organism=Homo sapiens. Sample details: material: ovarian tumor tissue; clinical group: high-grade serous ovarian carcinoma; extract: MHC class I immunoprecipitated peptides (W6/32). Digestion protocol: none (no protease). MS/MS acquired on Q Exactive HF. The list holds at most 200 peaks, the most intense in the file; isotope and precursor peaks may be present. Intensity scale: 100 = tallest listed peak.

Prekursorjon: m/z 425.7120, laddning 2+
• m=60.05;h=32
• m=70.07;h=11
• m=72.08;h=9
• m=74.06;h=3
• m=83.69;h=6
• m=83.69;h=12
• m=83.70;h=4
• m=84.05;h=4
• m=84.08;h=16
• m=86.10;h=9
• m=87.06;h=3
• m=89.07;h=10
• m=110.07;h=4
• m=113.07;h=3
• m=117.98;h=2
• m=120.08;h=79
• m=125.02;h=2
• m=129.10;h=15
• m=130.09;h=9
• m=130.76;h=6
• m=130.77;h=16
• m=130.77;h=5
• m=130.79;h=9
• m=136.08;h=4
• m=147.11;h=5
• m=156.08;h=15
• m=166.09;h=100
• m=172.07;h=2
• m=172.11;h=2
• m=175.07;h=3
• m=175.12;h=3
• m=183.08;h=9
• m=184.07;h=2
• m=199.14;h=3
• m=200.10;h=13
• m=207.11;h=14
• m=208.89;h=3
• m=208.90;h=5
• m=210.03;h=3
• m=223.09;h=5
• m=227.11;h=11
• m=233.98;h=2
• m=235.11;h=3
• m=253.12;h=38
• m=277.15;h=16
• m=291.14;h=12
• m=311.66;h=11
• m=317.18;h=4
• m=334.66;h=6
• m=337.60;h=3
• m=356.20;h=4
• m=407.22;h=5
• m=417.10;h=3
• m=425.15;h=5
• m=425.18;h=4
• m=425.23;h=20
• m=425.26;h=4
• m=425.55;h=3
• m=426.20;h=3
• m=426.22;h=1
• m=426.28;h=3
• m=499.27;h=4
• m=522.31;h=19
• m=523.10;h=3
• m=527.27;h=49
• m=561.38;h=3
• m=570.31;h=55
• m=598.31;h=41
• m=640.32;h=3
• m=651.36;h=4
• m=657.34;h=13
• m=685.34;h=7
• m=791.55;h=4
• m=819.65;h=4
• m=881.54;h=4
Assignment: GRAAGNASF
How sure: almost certain, 99%
Mods: none | Molecular formula: C35H55N13O12 | Theoretical neutral mass: 849.4093 Da | Error: +0.2 ppm | Share of listed intensity explained: 57% | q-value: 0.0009 | Source protein: Histone deacetylase complex subunit SAP30 (SAP30, O75446) | Protein's organism: Homo sapiens | Precursor neutral mass: 849.409 Da
Assigned peaks:
y1+: 166.09
imm(F): 120.08
a7+: 570.31
b6+: 527.27
b7+: 598.31
y2+: 253.12
imm(S): 60.05
b5++: 207.11
AAG internal: 200.10
a8+: 657.34
b7-NH3++: 291.14
b8+: 685.34
b8-NH3++: 334.66
a6+: 499.27
b4+: 356.20
y2-H2O+: 235.11
imm(N): 87.06